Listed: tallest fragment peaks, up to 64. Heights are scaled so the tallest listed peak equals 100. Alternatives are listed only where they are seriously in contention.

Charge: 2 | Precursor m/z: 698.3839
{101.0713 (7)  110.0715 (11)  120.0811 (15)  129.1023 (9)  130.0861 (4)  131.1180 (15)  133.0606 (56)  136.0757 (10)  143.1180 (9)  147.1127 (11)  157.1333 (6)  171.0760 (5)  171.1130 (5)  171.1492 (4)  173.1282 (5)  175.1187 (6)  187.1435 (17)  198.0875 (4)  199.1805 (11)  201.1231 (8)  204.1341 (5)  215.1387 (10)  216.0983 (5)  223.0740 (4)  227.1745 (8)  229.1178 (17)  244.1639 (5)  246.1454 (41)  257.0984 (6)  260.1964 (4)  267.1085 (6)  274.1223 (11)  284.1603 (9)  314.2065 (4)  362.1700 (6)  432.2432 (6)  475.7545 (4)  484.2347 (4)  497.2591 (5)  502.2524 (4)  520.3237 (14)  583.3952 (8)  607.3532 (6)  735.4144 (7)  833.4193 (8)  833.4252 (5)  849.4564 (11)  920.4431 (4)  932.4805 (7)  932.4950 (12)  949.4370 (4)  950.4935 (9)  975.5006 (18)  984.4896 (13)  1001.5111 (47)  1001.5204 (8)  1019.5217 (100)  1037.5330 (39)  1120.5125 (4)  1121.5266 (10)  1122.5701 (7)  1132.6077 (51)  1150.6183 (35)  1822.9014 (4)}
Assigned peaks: 133.0606 y1 | 246.1454 y2 | 520.3237 b5 | 607.3532 b6 | 735.4144 b7 | 849.4564 b8 | 950.4935 b9 | 475.7545 b9(2+) | 1037.5330 b10 | 1150.6183 b11 | 229.1178 y2-17 | 932.4950 b9-18 | 1019.5217 b10-18 | 1132.6077 b11-18 | 129.1023 a2 | 143.1180 int(GL-28) | 171.1130 int(GL) | 173.1282 int(SL-28) | 198.0875 int(SQ-18) | 199.1805 int(LL-28) | 201.1231 int(SL) | 216.0983 int(SQ) | 227.1745 int(LL) | 314.2065 int(SLI) | 101.0713 Imm-Q | 110.0715 Imm-H
Candidate: VGLLHSQNTSLIN (tentative, 50%); VGLLHSQNTSLLN (tentative, 50%)

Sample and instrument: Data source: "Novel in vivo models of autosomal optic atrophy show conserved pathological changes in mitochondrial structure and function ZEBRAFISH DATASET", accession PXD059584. The origin of the sample is Danio rerio. Sample details: material: larval heads. Proteins were proteolysed with trypsin. MS/MS acquired on Q Exactive. Charge deconvolution was applied to those fragments whose charge was readable.